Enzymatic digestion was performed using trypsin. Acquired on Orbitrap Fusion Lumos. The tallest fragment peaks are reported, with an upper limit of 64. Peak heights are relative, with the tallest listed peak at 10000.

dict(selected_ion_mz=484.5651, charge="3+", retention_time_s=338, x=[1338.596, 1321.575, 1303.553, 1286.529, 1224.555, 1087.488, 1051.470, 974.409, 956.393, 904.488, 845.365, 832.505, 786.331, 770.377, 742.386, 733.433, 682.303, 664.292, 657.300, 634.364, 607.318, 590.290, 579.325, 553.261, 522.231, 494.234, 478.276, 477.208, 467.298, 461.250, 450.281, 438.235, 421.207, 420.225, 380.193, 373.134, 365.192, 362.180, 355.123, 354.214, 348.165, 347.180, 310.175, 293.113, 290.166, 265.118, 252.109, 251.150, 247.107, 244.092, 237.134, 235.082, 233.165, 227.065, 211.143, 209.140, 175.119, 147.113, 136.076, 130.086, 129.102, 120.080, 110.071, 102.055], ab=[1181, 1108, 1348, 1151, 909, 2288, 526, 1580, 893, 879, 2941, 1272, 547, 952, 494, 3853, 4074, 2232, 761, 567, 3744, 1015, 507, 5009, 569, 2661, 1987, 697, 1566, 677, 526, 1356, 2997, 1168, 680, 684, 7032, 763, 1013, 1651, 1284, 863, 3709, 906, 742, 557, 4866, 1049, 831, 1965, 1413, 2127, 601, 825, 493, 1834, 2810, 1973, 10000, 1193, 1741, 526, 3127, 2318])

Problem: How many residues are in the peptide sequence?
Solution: 11 residues long.

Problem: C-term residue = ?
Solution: Lysine, i.e. K.

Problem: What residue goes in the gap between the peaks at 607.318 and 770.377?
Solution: The gap is 163.059, which matches tyrosine (Y), residue mass 163.063.

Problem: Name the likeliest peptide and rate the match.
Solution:
#1 INHLEYEDQYK (0.99)

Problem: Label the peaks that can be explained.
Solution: immonium E (102.055); immonium H (110.071); y1-18 (129.102); y1-17 (130.086); immonium Y (136.076); y1 (147.113); internal DQ (244.092); internal HL (251.150); internal NH (252.109); internal EY-28 (265.118); internal EY (293.113); y2 (310.175); b3-18 (347.180); b3-17 (348.165); internal EDQ-18 (355.123); internal HLE-18 (362.180); b3 (365.192); internal EDQ (373.134); internal HLE (380.193); y3-18 (420.225); y3-17 (421.207); y3 (438.235); a4 (450.281); b4-17 (461.250); b4 (478.276); internal NHLE (494.234); y4 (553.261); a5 (579.325); b5-17 (590.290); b5 (607.318); y5-18 (664.292); y5 (682.303); a6 (742.386); b6 (770.377); y6 (845.365); y7-18 (956.393); y7 (974.409); y8 (1087.488); y9 (1224.555); y10-17 (1321.575); y10 (1338.596)

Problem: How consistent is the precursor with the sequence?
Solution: The computed m/z is 484.5649; the error is therefore +0.4 ppm.

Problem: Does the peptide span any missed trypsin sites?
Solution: Zero.